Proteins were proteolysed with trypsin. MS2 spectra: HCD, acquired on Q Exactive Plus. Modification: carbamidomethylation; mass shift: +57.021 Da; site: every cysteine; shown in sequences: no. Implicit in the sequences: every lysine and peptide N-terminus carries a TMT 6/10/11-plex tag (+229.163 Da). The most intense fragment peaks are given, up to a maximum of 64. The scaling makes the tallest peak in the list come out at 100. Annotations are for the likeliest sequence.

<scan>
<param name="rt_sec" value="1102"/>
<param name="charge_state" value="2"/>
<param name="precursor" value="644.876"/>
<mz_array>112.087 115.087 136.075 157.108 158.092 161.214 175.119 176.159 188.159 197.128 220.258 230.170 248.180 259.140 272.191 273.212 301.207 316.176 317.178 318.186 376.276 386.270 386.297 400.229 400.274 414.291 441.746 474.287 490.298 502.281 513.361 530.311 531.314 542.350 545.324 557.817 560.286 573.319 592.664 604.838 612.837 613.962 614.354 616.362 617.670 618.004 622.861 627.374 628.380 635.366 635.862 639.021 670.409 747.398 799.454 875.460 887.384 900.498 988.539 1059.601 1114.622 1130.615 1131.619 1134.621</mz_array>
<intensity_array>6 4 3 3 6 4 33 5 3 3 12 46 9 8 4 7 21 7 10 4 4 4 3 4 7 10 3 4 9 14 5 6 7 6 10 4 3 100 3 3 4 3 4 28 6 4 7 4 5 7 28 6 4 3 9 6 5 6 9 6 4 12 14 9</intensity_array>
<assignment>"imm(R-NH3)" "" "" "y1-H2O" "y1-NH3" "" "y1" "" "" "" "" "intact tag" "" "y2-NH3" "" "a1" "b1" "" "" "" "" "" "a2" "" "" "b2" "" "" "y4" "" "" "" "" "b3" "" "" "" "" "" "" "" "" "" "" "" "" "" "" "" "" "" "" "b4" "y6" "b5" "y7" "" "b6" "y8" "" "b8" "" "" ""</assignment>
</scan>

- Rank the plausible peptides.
  AIQQETITR
How sure: confident